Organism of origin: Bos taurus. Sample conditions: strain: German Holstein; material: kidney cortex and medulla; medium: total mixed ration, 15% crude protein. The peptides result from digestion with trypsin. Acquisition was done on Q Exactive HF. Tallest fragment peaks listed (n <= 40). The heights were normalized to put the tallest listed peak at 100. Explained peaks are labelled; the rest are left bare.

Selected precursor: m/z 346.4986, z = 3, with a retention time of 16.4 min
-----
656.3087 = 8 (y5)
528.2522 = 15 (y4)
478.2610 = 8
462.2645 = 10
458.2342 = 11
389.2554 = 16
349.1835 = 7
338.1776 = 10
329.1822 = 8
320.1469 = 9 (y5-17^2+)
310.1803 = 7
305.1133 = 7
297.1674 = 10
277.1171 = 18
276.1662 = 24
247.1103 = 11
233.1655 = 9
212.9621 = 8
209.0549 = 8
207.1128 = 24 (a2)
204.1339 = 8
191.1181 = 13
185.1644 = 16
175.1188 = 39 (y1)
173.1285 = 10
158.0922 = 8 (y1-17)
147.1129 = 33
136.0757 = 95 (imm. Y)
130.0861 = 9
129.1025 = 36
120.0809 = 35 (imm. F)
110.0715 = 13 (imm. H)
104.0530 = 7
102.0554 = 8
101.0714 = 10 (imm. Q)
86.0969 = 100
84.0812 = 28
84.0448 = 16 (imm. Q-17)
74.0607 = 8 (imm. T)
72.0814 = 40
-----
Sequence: YAFQTHDR (prob. 0.90)
Modifications: none | Formula: C46H64N14O14 | Calculated mass: 1036.4726 Da | Error: +1.3 ppm | Bonds covered: 3 of 7 | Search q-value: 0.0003 | Order not fixed by the main ion series: Y1-F3, T5-D7